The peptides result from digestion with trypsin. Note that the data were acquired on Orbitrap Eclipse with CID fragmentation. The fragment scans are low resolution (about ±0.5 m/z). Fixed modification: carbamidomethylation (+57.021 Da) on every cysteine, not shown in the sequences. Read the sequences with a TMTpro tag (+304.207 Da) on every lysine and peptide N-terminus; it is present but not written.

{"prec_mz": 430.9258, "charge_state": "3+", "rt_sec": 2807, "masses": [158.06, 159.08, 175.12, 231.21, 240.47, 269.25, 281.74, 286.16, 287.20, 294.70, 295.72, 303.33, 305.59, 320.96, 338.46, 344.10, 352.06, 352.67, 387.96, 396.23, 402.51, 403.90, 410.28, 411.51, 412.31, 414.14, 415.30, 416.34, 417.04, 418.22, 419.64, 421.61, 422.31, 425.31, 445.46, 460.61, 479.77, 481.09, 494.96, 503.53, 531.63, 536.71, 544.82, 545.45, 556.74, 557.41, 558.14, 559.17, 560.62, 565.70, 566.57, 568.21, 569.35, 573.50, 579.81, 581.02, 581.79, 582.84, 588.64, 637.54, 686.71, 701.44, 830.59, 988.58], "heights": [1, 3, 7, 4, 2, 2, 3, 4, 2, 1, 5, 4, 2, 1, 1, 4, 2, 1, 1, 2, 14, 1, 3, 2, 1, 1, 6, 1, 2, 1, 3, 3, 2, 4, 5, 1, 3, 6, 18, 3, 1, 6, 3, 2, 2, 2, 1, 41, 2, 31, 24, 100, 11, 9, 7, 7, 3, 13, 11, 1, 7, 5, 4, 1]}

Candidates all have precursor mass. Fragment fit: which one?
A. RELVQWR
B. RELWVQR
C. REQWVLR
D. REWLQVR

Candidate B.

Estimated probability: 95%
Assigned peaks: y1 = 175.12; y2 = 303.33; y3 = 402.51; y4 = 588.64; y5 = 701.44; y6 = 830.59; b4++ = 445.46; b5++ = 494.96; b6++ = 559.17; b2-NH3 = 573.50; Imm-W = 159.08